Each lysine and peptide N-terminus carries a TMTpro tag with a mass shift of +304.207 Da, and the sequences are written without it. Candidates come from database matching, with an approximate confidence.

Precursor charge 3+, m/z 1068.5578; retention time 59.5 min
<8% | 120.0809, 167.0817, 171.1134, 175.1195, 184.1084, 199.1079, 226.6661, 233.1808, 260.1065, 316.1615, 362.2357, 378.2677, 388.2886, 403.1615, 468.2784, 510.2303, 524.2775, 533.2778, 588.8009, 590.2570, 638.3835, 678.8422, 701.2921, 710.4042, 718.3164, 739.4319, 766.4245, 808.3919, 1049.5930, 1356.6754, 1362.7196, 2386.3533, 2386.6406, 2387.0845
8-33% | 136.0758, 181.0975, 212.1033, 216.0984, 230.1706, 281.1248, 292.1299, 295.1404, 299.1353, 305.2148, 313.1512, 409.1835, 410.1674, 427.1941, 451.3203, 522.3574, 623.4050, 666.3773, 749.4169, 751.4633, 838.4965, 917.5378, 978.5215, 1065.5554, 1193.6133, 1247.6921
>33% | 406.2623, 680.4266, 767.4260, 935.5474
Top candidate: TPYTPNSQYQMLLDPTNPSAGTAK
Posterior probability: 99%
Other contenders: -
Modifications: only the fixed ones | Monoisotopic mass: 3202.6466 Da | Error: +1.6 ppm | Cleavages seen: 17 of 23 | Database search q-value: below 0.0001 | Species: Homo sapiens | Measured neutral mass: 3202.652 Da | Residues the ladder does not order: P2-Y3, P5-N6, Q10-L13, P15-T16
Peak labels:
136.0758	imm(Y)
171.1134	internal-TP-28
181.0975	internal-TP-18
184.1084	internal-PN-28
199.1079	internal-TP
212.1033	internal-PN
216.0984	internal-SQ
260.1065	internal-QM
281.1248	internal-PNS-18
292.1299	internal-QY
295.1404	internal-TPN-18
299.1353	internal-PNS
305.2148	tag ion
313.1512	internal-TPN
378.2677	a1
406.2623	b1
427.1941	internal-PNSQ
451.3203	y1
468.2784	y7(2+)
522.3574	y2
590.2570	internal-PNSQY
623.4050	y3
638.3835	a3
666.3773	b3
680.4266	y4
718.3164	internal-PNSQYQ
739.4319	a4
749.4169	b4-18
751.4633	y5
767.4260	b4
838.4965	y6
917.5378	y7-18
935.5474	y7
978.5215	b6
1049.5930	y8
1065.5554	b7
1193.6133	b8
1247.6921	y10
1356.6754	b9
1362.7196	y11

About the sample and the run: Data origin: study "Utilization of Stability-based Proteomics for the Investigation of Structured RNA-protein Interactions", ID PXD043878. Taxon: Homo sapiens. The proteins underwent trypsin digestion. Peptides were fragmented with HCD and the spectra were recorded on Orbitrap Exploris 480.